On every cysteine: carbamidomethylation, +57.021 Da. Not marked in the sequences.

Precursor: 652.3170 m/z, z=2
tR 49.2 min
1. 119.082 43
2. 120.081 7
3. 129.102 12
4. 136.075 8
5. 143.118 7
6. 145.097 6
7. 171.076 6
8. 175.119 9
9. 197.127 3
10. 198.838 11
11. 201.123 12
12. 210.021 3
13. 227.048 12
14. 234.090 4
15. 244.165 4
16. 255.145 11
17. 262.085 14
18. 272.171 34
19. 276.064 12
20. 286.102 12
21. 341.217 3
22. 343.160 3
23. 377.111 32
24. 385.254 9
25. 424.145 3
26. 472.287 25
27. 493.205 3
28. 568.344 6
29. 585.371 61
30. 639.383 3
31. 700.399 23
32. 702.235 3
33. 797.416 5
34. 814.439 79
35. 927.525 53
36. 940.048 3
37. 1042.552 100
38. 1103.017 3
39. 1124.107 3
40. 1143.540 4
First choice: TCDINDLSLPR (near certain, 99%)
Mods: only the fixed ones | Calculated monoisotopic mass: 1302.6238 Da | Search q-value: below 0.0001 | Source protein: MRH domain-containing protein (A0A3Q0KQP6) | Order not shown by the fragments: T1-C2
Assigned peaks: y1 +R = 175.119; y2 +P = 272.171; y3 +L = 385.254; y4 +S = 472.287; y5 +L = 585.371; y6 +D = 700.399; y7 +N = 814.439; y8 +I = 927.525; y9 +D = 1042.552; b2 +TC = 262.085; b3 +D = 377.111; y2-NH3 = 255.145; y5-NH3 = 568.344; y7-NH3 = 797.416; b6-NH3 = 702.235; a2 = 234.090; internal LS = 201.123; internal CD = 276.064; internal DIN = 343.160

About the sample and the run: The sample under study is from Schistosoma mansoni. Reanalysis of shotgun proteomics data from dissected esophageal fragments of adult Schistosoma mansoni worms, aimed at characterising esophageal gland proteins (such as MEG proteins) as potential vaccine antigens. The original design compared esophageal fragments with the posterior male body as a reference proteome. Experimental condition: material: esophageal fragment of adult worm; time: adult, 45 days after mouse infection. Digestion protease: trypsin. The mass spectrometer was Q Exactive HF.